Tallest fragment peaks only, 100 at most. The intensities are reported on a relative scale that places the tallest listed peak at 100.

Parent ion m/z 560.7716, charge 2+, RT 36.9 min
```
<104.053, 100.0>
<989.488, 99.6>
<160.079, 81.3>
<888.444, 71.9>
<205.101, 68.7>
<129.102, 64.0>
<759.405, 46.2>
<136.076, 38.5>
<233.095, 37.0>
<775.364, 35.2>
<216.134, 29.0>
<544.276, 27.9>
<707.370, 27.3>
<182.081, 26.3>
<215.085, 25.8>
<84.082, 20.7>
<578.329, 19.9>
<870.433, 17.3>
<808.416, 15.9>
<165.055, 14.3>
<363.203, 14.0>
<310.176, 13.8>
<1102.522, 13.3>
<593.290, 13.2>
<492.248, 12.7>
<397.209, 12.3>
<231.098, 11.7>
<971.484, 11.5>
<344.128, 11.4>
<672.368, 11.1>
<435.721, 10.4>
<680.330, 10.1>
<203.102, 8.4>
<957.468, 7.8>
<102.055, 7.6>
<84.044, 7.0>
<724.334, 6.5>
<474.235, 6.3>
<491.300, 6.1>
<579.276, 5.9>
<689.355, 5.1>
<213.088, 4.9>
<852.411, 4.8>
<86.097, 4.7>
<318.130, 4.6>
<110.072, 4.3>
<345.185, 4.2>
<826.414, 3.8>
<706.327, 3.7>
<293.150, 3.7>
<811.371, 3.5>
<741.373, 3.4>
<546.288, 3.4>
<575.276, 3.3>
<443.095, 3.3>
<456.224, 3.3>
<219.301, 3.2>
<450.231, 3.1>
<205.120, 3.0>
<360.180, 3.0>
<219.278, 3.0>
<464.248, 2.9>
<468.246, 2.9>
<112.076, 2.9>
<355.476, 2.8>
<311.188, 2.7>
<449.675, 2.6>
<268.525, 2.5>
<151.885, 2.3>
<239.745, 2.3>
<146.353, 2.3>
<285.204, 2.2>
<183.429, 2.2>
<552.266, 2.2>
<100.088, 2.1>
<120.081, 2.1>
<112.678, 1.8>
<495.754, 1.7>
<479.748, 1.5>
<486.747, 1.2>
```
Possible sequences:
* MTESKFSKY	99%
Calculated mass: 1119.5270 Da; Protein: U2 snRNP-associated SURP motif-containing protein (U2SURP, O15042); Taxon: Homo sapiens; Precursor neutral mass: 1119.529 Da
Fragment ions: 182.081 = y1 | 310.176 = y2 | 397.209 = y3 | 544.276 = y4 | 672.368 = y5 | 759.405 = y6 | 888.444 = y7 | 989.488 = y8 | 233.095 = b2 | 724.334 = b6 | 811.371 = b7 | 293.150 = y2-NH3 | 870.433 = y7-H2O | 435.721 = y7-H2O++ | 971.484 = y8-H2O | 215.085 = b2-H2O | 344.128 = b3-H2O | 706.327 = b6-H2O | 205.101 = a2 | 203.102 = internal-TE-CO | 213.088 = internal-TE-H2O | 216.134 = internal-SK | 231.098 = internal-TE | 318.130 = internal-TES | 363.203 = internal-SKF | 491.300 = internal-KFSK | 492.248 = internal-ESKF | 84.044 = E-H2O immonium | 84.082 = K-NH3 immonium | 102.055 = E immonium | 104.053 = M immonium | 120.081 = F immonium | 136.076 = Y immonium

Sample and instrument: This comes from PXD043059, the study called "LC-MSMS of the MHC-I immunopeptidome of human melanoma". The sample comes from Homo sapiens. Experimental condition: extract: MHC class I immunoprecipitated peptides. The samples were not digested with a protease. Run on orbitrap.